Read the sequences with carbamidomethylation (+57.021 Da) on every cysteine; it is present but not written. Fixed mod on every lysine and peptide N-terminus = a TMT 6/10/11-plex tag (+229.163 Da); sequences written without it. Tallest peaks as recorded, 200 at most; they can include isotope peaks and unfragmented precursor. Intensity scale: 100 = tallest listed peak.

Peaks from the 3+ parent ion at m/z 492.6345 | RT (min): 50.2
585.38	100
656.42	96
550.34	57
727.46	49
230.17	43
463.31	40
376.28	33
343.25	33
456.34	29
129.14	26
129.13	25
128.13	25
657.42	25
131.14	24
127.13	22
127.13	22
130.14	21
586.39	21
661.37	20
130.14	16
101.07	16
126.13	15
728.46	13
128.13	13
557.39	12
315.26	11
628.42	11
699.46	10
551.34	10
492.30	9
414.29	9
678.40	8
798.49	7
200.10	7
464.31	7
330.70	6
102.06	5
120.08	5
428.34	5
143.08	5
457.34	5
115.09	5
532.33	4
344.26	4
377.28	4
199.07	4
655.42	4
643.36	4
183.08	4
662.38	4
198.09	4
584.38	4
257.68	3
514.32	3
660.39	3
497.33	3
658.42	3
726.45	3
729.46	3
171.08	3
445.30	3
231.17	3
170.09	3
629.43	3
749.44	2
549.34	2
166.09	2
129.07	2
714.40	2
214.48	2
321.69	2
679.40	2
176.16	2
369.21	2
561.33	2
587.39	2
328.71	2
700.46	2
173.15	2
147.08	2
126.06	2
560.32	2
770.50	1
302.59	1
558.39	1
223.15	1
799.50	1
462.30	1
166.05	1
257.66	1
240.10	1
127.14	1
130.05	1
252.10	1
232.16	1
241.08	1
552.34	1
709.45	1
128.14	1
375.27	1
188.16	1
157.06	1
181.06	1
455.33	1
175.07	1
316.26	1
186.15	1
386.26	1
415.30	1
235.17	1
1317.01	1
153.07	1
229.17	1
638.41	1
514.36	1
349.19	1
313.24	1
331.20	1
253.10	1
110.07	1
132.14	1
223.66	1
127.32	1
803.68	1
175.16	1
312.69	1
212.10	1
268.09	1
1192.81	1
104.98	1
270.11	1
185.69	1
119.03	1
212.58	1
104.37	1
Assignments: y1 = 376.28, y2 = 463.31, y2^2 = 232.16, y3 = 550.34, y4 = 678.40, y5 = 749.44, b1 = 343.25, b2 = 456.34, b3 = 585.38, b4 = 656.42, b5 = 727.46, b6 = 798.49, y2-H2O = 445.30, y2-H2O^2 = 223.15, y3-H2O = 532.33, y4-H2O = 660.39, y4-NH3 = 661.37, y4-H2O^2 = 330.70, b4-H2O = 638.41, b5-H2O = 709.45, a1 = 315.26, a2 = 428.34, a3 = 557.39, a4 = 628.42, a5 = 699.46, a6 = 770.50, AA-CO internal = 115.09, AA internal = 143.08, SS-CO internal = 147.08, SS-H2O internal = 157.06, SS internal = 175.07, AQ internal = 200.10, immonium Q = 101.07, immonium E = 102.06, tag ion = 230.17, reporter ion = 126.13, reporter ion = 127.13, reporter ion = 127.13, reporter ion = 127.14, reporter ion = 128.13, reporter ion = 128.13, reporter ion = 128.14, reporter ion = 129.13, reporter ion = 129.14, reporter ion = 130.14, reporter ion = 130.14, reporter ion = 131.14, reporter ion iso1 = 132.14, y2-H2O^2 iso1 = 223.66, tag ion iso1 = 231.17, a1 iso1 = 316.26, y4-H2O^2 iso1 = 331.20, b1 iso1 = 344.26, y1 iso1 = 377.28, b2 iso1 = 457.34, y2 iso1 = 464.31, y3 iso1 = 551.34, y3 iso2 = 552.34, a3 iso1 = 558.39, b3 iso1 = 586.39, b3 iso2 = 587.39, a4 iso1 = 629.43, b4 iso1 = 657.42, b4 iso2 = 658.42, y4-NH3 iso1 = 662.38, y4 iso1 = 679.40, a5 iso1 = 700.46, b5 iso1 = 728.46, b5 iso2 = 729.46, b6 iso1 = 799.50
Potential peptides:
1. LLEAAAQSSK, 99%
Elemental formula: C59[13C]8H116N14[15N]2O20 | Calculated mass: 1474.8761 Da | Error: +3.8 ppm | Cleavages seen: 9 of 9 | Measured neutral mass: 1474.882 Da | Order not shown by the fragments: none

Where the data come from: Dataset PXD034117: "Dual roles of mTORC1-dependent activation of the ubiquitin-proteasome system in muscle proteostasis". The origin of the sample is Mus musculus. The sample: material: skeletal muscle. The protein sample was treated with trypsin for digestion. Acquired on Q Exactive HF.